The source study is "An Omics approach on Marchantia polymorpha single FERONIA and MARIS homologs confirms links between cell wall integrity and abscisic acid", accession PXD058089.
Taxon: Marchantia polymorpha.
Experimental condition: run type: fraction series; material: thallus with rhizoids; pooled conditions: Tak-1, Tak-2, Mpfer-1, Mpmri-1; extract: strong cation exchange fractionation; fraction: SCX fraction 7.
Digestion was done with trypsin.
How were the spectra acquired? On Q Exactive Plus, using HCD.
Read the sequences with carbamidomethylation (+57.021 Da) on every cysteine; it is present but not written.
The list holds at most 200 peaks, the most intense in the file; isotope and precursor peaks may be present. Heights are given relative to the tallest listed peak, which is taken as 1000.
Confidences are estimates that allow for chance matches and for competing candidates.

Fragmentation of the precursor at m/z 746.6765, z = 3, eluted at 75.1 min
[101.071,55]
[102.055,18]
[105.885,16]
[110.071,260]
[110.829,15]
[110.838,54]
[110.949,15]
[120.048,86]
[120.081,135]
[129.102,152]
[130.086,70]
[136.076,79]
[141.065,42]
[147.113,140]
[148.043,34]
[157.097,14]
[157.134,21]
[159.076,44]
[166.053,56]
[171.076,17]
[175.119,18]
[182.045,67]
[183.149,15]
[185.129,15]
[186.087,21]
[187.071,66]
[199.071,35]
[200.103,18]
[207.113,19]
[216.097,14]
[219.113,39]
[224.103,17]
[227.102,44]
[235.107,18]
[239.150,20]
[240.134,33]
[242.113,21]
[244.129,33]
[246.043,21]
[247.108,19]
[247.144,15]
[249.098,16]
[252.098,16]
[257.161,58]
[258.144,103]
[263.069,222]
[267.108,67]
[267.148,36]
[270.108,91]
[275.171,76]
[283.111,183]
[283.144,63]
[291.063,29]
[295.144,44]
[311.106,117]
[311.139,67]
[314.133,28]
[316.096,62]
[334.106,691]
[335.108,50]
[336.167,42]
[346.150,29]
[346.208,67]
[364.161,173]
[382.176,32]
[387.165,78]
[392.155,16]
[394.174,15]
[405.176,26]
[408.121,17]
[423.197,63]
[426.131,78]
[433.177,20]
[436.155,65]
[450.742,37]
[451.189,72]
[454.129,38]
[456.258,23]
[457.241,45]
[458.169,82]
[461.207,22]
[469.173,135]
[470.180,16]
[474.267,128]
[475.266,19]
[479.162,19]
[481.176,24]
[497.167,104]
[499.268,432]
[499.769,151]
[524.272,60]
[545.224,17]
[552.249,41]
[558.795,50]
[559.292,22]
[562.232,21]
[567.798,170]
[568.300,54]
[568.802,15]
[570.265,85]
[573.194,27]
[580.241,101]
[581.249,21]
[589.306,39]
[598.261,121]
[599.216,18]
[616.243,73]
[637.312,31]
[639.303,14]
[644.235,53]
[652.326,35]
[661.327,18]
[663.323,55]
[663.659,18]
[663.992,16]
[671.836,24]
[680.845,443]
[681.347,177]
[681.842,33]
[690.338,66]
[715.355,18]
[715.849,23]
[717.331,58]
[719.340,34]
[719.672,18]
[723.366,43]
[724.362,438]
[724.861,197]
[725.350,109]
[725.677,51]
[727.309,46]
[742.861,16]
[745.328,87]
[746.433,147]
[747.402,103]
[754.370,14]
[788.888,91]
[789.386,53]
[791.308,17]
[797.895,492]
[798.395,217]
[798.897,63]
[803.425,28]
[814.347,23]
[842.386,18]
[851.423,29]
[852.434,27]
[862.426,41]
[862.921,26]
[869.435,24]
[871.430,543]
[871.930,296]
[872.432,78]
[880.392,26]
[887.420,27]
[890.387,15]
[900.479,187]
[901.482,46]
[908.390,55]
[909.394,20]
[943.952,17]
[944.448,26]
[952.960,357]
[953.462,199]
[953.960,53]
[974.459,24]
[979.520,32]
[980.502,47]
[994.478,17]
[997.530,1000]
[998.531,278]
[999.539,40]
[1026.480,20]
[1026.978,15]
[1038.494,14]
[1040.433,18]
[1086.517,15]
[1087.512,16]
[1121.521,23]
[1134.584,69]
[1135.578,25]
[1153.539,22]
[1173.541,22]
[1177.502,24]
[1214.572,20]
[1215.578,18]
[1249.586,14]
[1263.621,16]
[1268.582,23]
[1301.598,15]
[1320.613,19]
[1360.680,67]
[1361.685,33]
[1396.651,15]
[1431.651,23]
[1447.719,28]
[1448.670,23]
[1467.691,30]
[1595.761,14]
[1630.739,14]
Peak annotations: 147.11 (y1 +K), 275.17 (y2 +Q), 346.21 (y3 +A), 474.27 (y4 +Q), 690.34 (y6 +TD), 803.43 (y7 +L), 900.48 (y8 +P), 450.74 (y8^2), 997.53 (y9 +P), 499.27 (y9^2), 1134.58 (y10 +H), 567.80 (y10^2), 1263.62 (y11 +E), 1360.68 (y12 +P), 680.85 (y12^2), 1447.72 (y13 +S), 724.36 (y13^2), 797.90 (y14^2 +F), 871.43 (y15^2 +F), 952.96 (y16^2 +Y), 1026.48 (y17^2 +M(+15.99)), 187.07 (b2 +AD), 334.11 (b3 +M(+15.99)), 497.17 (b4 +Y), 644.24 (b5 +F), 791.31 (b6 +F), 129.10 (y1-18), 130.09 (y1-17), 257.16 (y2-18), 258.14 (y2-17), 456.26 (y4-18), 457.24 (y4-17), 979.52 (y9-18), 980.50 (y9-17), 558.80 (y10-18^2), 671.84 (y12-18^2), 715.36 (y13-18^2), 715.85 (y13-17^2), 788.89 (y14-18^2), 862.43 (y15-18^2), 943.95 (y16-18^2), 944.45 (y16-17^2), 994.48 (y17-64^2), 270.11 (b3-64), 316.10 (b3-18), 479.16 (b4-18), 580.24 (b5-64), 727.31 (b6-64), 1040.43 (b9-64), 159.08 (a2), 469.17 (a4), 616.24 (a5), 200.10 (int. QA), 207.11 (int. FS-28), 227.10 (int. PE), 235.11 (int. FS), 249.10 (int. EH-18), 263.07 (int. DM(+15.99)), 267.11 (int. EH), 267.15 (int. FF-28), 283.11 (int. M(+15.99)Y-28), 283.14 (int. YF-28), 295.14 (int. FF), 311.11 (int. M(+15.99)Y), 311.14 (int. YF), 314.13 (int. SPE), 346.15 (int. PEH-18), 364.16 (int. PEH), 382.18 (int. FFS), 426.13 (int. DM(+15.99)Y), 524.27 (int. PPLTD), 652.33 (int. PPLTDQ), 101.07 (imm(Q)), 102.06 (imm(E)), 110.07 (imm(H)), 120.08 (imm(F)), 136.08 (imm(Y)), 335.11 (b3 M+1), 470.18 (a4 M+1), 475.27 (y4 M+1), 499.77 (y9^2 M+1), 559.29 (y10-18^2 M+1), 568.30 (y10^2 M+1), 568.80 (y10^2 M+2), 581.25 (b5-64 M+1), 681.35 (y12^2 M+1), 681.84 (y12^2 M+2), 724.86 (y13^2 M+1), 789.39 (y14-18^2 M+1), 798.40 (y14^2 M+1), 798.90 (y14^2 M+2), 862.92 (y15-18^2 M+1), 871.93 (y15^2 M+1), 872.43 (y15^2 M+2), 901.48 (y8 M+1), 953.46 (y16^2 M+1), 953.96 (y16^2 M+2), 998.53 (y9 M+1), 999.54 (y9 M+2), 1026.98 (y17^2 M+1), 1135.58 (y10 M+1), 1361.69 (y12 M+1)
Interpretation: ADM(+15.99)YFFSPEHPPLTDQAQK (0.99)
Modifications: oxidation on M3; Formula: C101H144N24O32S; Mass error: -1.0 ppm; Species: Marchantia polymorpha; Neutral mass: 2237.008 Da; Order not shown by the fragments: A1-D2, T14-D15